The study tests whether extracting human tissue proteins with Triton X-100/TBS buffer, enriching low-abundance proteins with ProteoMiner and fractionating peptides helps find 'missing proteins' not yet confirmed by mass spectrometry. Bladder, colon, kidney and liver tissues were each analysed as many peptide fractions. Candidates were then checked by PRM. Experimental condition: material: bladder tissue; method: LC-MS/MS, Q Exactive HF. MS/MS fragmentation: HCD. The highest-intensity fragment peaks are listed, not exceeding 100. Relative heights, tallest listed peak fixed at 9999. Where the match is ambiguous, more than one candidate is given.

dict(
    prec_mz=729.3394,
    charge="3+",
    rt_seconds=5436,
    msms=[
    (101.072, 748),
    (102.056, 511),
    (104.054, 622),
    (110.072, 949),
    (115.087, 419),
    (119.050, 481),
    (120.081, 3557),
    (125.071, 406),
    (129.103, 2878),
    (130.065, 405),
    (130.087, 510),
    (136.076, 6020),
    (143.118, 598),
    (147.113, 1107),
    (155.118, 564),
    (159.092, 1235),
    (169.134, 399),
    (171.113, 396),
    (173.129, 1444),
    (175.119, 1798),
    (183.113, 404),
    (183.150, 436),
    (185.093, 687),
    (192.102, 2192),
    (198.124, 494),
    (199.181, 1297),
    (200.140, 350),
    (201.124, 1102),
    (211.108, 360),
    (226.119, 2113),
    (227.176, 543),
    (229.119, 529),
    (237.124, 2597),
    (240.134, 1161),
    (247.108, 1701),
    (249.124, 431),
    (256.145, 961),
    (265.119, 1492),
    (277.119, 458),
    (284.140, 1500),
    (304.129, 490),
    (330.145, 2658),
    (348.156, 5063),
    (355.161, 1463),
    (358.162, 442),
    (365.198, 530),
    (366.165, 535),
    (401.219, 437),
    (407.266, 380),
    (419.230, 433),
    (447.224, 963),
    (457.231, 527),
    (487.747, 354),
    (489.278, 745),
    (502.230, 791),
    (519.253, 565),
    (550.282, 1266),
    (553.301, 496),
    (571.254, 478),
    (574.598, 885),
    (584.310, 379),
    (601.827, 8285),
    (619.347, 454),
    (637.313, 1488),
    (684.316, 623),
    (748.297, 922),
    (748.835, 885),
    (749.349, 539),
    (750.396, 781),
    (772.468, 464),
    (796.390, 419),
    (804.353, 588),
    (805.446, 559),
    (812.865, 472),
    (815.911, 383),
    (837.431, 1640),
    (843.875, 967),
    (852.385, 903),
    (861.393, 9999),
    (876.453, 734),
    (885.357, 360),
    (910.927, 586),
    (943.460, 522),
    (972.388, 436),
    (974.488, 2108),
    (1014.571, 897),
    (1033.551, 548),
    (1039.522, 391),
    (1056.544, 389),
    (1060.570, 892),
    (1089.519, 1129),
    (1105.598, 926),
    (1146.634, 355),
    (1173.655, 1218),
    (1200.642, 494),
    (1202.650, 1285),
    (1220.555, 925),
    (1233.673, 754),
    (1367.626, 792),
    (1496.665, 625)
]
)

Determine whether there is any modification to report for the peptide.
No modifications to list.

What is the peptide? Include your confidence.
1. YTTVPQEFMDHSISPFMR	0.99

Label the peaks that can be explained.
  175.12 y_1
  550.28 y_4
  637.31 y_5
  750.40 y_6
  837.43 y_7
  974.49 y_8
  487.75 y_8^2
  1089.52 y_9
  1220.56 y_10
  1367.63 y_11
  684.32 y_11^2
  1496.67 y_12
  748.84 y_12^2
  812.87 y_13^2
  861.39 y_14^2
  910.93 y_15^2
  265.12 b_2
  366.17 b_3
  804.35 y_13-17^2
  852.39 y_14-18^2
  247.11 b_2-18
  348.16 b_3-18
  447.22 b_4-18
  237.12 a_2
  173.13 int(TV-28)
  183.11 int(TV-18)
  185.09 int(SP)
  198.12 int(PQ-28)
  201.12 int(TV)
  226.12 int(PQ)
  249.12 int(EF-28)
  277.12 int(EF)
  355.16 int(PQE)
  502.23 int(PQEF)
  748.30 int(PQEFMD)
  101.07 Imm-Q
  102.06 Imm-E
  104.05 Imm-M
  110.07 Imm-H
  120.08 Imm-F
  136.08 Imm-Y

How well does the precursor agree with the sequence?
The calculated value is m/z 729.3397, and the resulting error is -0.4 ppm.